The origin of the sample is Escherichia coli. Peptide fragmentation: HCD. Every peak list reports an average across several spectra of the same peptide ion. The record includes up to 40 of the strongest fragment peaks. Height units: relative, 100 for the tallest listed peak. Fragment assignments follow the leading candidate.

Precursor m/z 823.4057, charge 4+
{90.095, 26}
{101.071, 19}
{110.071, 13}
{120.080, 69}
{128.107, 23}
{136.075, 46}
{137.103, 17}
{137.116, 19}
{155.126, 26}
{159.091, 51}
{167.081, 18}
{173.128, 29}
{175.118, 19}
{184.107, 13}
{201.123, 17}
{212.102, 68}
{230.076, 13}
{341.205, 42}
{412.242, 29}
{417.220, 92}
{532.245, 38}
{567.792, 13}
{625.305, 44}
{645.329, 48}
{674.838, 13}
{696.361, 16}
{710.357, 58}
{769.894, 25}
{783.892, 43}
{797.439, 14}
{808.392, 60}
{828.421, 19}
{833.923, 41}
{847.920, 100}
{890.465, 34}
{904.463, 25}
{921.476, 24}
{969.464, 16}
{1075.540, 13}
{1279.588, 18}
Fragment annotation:
417.220: y4
120.080: immonium F
808.392: y7
645.329: y6
136.075: immonium Y
532.245: y5
921.476: y8
101.071: immonium Q
175.118: y1
1279.588: y11
110.071: immonium H
Candidates, best first: {"RFPLHEM[+43.0058]RDDVAFQIINDELYLDGNAR": "fairly confident"}
Intensity explained: 34%
Bond coverage: 7 of 26
Order not fixed by the main ion series: R1-I16, N17-E19, G24-A26